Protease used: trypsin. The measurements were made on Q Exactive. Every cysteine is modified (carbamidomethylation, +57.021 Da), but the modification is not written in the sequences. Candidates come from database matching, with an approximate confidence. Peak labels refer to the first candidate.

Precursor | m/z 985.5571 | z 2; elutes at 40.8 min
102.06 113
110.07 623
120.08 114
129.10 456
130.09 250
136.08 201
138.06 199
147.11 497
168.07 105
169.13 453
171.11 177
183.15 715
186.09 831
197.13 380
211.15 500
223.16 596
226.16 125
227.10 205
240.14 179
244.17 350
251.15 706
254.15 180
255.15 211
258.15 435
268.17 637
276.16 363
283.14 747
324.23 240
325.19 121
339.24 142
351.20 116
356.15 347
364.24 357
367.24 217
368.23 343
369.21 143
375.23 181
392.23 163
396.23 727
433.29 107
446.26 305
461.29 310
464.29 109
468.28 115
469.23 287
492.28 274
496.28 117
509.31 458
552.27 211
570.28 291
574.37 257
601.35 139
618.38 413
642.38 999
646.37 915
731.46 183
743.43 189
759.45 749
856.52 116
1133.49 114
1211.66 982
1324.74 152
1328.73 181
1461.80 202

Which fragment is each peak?
147.11 is y1 +K | 276.16 is y2 +E | 375.23 is y3 +V | 446.26 is y4 +A | 642.38 is y6 +PV | 743.43 is y7 +T | 1211.66 is y11 | 1324.74 is y12 +I | 1461.80 is y13 +H | 186.09 is b2 +AN | 283.14 is b3 +P | 396.23 is b4 +I | 509.31 is b5 +L | 646.37 is b6 +H | 759.45 is b7 +I | 856.52 is b8 +P | 1328.73 is b12 | 129.10 is y1-H2O | 130.09 is y1-NH3 | 258.15 is y2-H2O | 492.28 is b5-NH3 | 255.15 is a3 | 368.23 is a4 | 618.38 is a6 | 731.46 is a7 | 169.13 is internal-PV-CO | 171.11 is internal-VA | 183.15 is internal-PI-CO | 197.13 is internal-PV | 211.15 is internal-PI | 223.16 is internal-LH-CO | 227.10 is internal-PE | 251.15 is internal-LH | 268.17 is internal-PVA | 324.23 is internal-PIL | 325.19 is internal-NPI | 356.15 is internal-PEE | 364.24 is internal-ILH | 367.24 is internal-PVAV | 369.21 is internal-TPVA | 461.29 is internal-PILH | 469.23 is internal-IPEE | 496.28 is internal-PVAVE | 570.28 is internal-PEELT | 574.37 is internal-PILHI | 102.06 is immonium E | 110.07 is immonium H

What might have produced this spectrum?
ANPILHIPEELTPVAVEK (99%)

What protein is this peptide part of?
Carboxylic ester hydrolase (LOC100050685, A0A9L0SFT5), residues 371 to 388.

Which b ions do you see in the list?
b2, b3, b4, b5, b6, b7, b8 and b12.

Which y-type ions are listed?
y1, y2, y3, y4, y6, y7, y11, y12 and y13.

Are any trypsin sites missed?
No.